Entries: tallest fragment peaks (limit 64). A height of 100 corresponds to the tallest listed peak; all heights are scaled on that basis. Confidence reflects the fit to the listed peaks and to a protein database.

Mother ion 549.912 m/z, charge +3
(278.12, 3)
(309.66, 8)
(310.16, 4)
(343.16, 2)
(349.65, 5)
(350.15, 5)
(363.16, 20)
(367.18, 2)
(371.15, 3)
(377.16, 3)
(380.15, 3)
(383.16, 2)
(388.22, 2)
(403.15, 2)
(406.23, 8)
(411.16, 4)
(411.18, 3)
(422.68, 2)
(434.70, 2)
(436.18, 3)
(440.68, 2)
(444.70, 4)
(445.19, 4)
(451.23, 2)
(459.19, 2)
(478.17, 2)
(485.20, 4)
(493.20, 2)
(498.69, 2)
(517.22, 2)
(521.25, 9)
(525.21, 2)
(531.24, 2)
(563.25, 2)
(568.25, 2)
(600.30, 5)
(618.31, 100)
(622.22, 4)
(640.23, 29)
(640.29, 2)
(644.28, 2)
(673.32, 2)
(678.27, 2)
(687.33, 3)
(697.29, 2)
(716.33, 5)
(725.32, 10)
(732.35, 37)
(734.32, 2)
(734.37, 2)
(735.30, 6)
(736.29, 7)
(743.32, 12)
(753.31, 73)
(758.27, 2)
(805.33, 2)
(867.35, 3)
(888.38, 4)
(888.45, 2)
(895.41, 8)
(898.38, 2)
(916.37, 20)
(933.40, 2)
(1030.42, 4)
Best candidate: GSEHNDLYNPDGTTK (confident, 99%)
Formula: C68H102N20O28
Theoretical neutral mass: 1646.7172 Da
Matched intensity: 73%
Bond coverage: 8 of 14
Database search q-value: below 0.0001
Source protein: Chorismate synthase (aroC, A0AAC9D1L3)
Location: 257-271
Fragment assignments:
309.66,y6++
343.16,internal NDL
371.15,internal PDGT
377.16,b7++
383.16,a4
388.22,y4-H2O
406.23,y4
411.16,b4
521.25,y5
525.21,b5
600.30,y6-H2O
618.31,y6
622.22,b6-H2O
640.23,b6
725.32,a7
732.35,y7
735.30,b7-H2O
736.29,b7-NH3
753.31,b7
888.38,a8
895.41,y8
898.38,b8-H2O
916.37,b8
1030.42,b9

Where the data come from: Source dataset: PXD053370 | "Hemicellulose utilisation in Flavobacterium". The sample material stems from Flavobacterium sp. F52. Sample details: strain: DSM2064 (UW101); material: whole cells; medium: minimal A medium with xyloglucan. The sample was digested using trypsin. Spectrometer: Orbitrap Fusion.